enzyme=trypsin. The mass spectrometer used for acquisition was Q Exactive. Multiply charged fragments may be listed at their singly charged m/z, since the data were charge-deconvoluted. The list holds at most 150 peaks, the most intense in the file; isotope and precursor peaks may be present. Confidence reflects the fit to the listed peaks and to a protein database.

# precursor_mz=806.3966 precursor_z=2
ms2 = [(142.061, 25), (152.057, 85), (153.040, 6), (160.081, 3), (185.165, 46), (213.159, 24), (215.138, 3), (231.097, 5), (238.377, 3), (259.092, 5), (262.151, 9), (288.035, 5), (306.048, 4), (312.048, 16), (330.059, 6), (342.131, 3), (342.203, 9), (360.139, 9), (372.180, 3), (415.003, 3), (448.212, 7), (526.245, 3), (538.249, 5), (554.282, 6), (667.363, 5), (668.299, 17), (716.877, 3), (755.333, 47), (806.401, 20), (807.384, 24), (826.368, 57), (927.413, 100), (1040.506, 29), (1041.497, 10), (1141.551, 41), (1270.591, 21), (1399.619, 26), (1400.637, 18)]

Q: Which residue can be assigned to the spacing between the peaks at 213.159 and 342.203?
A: The step is 129.044; glutamate (E) has residue mass 129.043 and matches it.

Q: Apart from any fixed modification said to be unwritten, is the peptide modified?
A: No.

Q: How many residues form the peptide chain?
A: The peptide is 15 residues long.

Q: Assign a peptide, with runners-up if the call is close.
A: VIEETLTASGYGESR [near certain]

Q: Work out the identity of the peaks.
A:
- 185.17: a2
- 213.16: b2
- 215.14: TL internal
- 231.10: ET internal
- 259.09: EE internal
- 262.15: y2
- 342.13: EET-H2O internal
- 342.20: b3
- 360.14: EET internal
- 448.21: y4
- 554.28: b5-H2O
- 667.36: b6-H2O
- 668.30: y6
- 755.33: y7
- 806.40: parent^2+
- 826.37: y8
- 927.41: y9
- 1040.51: y10
- 1141.55: y11
- 1270.59: y12
- 1399.62: y13

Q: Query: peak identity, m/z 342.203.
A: m/z 342.203 is assigned as b3, that is, the first 3 residues (VIE), charge 1+.

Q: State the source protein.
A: Probable dimethyladenosine transferase (E02H1.1, Q09522), residues 269 to 283.

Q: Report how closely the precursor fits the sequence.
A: With a calculated m/z of 806.3967, the error comes to -0.1 ppm.